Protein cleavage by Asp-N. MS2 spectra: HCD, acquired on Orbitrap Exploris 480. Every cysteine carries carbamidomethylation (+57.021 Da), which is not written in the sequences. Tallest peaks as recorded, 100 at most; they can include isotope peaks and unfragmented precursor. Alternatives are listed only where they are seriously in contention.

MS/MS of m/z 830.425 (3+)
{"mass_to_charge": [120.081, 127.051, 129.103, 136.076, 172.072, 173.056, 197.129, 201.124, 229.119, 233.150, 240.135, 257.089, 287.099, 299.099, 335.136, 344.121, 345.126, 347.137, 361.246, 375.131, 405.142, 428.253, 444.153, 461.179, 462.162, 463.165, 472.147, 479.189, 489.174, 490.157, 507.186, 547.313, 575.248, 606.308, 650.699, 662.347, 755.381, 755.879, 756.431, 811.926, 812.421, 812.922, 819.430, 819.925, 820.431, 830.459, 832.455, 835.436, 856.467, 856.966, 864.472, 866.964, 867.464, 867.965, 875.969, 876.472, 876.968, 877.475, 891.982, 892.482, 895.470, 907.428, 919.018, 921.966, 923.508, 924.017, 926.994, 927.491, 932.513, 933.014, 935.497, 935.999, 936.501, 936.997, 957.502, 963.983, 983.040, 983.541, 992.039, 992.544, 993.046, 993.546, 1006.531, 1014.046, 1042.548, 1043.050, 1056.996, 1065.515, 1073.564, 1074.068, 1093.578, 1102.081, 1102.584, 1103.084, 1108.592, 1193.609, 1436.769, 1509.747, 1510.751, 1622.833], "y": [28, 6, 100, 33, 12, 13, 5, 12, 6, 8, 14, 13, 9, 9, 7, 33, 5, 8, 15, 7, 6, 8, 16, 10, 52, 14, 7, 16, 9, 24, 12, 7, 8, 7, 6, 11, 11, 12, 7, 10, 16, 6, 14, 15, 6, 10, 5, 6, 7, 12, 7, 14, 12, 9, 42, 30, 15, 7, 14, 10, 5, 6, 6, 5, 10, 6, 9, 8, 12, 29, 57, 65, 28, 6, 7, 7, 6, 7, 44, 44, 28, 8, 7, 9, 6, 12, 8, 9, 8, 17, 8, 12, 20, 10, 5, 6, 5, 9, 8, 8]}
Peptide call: DGNGYISAAELRHVMTNLGEKLT (very likely, 90%)
Molecular formula: C106H173N31O36S
Monoisotopic mass: 2488.2380 Da
Share of listed intensity explained: 47%
Backbone bonds with an ion: 12 of 22
Residues the ladder does not order: D1-G2, A9-E10, L11-V14, M15-L18, G19-E20, L22-T23
Peak identities: 233.150 = y2 | 361.246 = y3 | 547.313 = y5 | 1006.531 = y9 | 756.431 = y13²⁺ | 856.467 = y15²⁺ | 891.982 = y16²⁺ | 935.497 = y17²⁺ | 992.039 = y18²⁺ | 1073.564 = y19²⁺ | 1102.081 = y20²⁺ | 173.056 = b2 | 287.099 = b3 | 344.121 = b4 | 507.186 = b5 | 812.421 = y14-NH3²⁺ | 926.994 = y17-NH3²⁺ | 983.040 = y18-H2O²⁺ | 1093.578 = y20-NH3²⁺ | 489.174 = b5-H2O | 490.157 = b5-NH3 | 479.189 = a5 | 335.136 = int. NGY | 347.137 = int. MTN | 428.253 = int. LGEK | 136.076 = imm(Y) | 345.126 = b4 13C | 812.922 = y14-NH3²⁺ 13C | 856.966 = y15²⁺ 13C | 892.482 = y16²⁺ 13C | 927.491 = y17-NH3²⁺ 13C | 935.999 = y17²⁺ 13C | 936.501 = y17²⁺ 13C2 | 936.997 = y17²⁺ 13C3 | 983.541 = y18-H2O²⁺ 13C | 992.544 = y18²⁺ 13C | 993.046 = y18²⁺ 13C2 | 993.546 = y18²⁺ 13C3 | 1074.068 = y19²⁺ 13C | 1102.584 = y20²⁺ 13C | 1103.084 = y20²⁺ 13C2